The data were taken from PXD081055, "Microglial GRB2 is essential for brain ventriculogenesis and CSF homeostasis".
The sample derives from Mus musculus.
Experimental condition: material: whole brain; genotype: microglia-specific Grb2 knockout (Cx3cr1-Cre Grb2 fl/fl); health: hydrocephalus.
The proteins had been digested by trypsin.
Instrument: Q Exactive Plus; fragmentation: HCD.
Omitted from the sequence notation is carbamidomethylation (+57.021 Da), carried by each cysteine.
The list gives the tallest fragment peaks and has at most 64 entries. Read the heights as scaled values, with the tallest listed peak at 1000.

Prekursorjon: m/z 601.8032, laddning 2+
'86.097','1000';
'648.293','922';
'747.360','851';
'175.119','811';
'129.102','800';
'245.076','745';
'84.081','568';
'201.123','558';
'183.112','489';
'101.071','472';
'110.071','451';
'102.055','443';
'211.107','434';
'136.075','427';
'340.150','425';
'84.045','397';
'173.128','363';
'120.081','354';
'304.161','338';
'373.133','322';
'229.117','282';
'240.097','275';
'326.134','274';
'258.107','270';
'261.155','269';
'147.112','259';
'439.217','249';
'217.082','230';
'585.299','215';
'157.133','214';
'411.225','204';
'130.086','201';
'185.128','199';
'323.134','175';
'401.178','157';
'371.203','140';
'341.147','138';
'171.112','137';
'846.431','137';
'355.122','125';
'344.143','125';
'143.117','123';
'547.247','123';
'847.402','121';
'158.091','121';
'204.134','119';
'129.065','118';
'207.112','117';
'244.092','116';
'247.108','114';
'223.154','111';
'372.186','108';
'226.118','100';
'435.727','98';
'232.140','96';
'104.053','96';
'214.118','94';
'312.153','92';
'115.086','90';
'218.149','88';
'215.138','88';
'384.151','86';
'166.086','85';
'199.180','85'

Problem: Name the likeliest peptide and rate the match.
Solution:
* QVEVVTQDER	99%

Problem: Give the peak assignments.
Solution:
y(5): 648.293
y(6): 747.360
y(1): 175.119
a(1): 101.071
immonium E: 102.055
b(2)-NH3: 211.107
b(3)-NH3: 340.150
immonium E-H2O: 84.045
y(2): 304.161
int. QDE: 373.133
b(4)-NH3: 439.217
y(3)-H2O: 401.178
y(7): 846.431
int. QDE-H2O: 355.122
y(4): 547.247
y(1)-NH3: 158.091

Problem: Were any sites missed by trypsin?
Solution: None present.

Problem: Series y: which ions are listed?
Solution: y1, y2, y4, y5, y6 and y7.

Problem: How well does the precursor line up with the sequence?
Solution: m/z calculated: 601.8042. Resulting error: -1.7 ppm.

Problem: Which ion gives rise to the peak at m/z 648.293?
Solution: The identity of the m/z 648.293 peak is y(5): the last 5 residues (TQDER), charge 1+.